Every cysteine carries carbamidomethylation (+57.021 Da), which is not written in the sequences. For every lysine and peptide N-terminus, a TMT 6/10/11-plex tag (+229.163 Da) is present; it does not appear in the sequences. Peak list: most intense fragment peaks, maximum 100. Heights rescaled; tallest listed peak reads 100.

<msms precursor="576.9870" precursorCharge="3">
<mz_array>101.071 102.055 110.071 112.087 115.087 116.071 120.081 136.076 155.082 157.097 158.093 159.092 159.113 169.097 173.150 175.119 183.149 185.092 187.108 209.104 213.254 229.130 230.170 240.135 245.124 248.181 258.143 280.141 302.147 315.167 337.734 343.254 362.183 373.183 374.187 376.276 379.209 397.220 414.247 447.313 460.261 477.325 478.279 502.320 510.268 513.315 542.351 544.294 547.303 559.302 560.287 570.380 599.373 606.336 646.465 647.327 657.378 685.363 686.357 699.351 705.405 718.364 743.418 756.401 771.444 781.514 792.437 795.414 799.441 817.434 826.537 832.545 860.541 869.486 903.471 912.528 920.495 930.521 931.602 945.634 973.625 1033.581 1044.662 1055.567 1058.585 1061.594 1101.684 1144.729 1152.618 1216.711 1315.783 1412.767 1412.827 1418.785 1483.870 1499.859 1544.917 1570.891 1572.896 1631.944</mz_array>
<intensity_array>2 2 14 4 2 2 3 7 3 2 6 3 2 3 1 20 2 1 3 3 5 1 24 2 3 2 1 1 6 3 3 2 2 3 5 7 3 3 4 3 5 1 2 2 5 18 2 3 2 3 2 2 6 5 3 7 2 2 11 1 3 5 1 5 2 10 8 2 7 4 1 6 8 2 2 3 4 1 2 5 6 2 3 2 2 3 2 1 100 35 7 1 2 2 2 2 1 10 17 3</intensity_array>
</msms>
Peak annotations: 175.119 y1 +R | 510.268 y4 +AYT | 647.327 y5 +H | 718.364 y6 +A | 817.434 y7 +V | 930.521 y8 +L | 460.261 b2 +TE | 686.357 b4 +PE | 799.441 b5 +L | 912.528 b6 +L | 158.093 y1-NH3 | 771.444 a5 | 102.055 Imm-E | 110.071 Imm-H | 112.087 Imm-R-NH3 | 136.076 Imm-Y | 230.170 intact tag
Peptide call: TEPELLVAHAYTR, 99%
Chemical formula: C75[13C]4H126N19[15N]O23; Calculated mass: 1727.9409 Da; Mass error: -1.0 ppm; Intensity explained: 24%; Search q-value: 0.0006; Protein match: Heme oxygenase 1 (HMOX1, P09601); Position in protein: 124-136

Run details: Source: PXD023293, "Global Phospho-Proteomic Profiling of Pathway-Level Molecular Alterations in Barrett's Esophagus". Origin (species): Homo sapiens. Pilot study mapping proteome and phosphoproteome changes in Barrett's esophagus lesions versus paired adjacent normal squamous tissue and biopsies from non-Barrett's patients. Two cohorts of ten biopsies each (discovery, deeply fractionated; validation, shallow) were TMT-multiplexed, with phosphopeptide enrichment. The sample: material: esophageal biopsy; multiplexed: Barrett's esophagus, paired adjacent normal and non-Barrett's control biopsies. The protease here was trypsin. The instrument used was Q Exactive HF-X. Charge deconvolution was applied to those fragments whose charge was readable.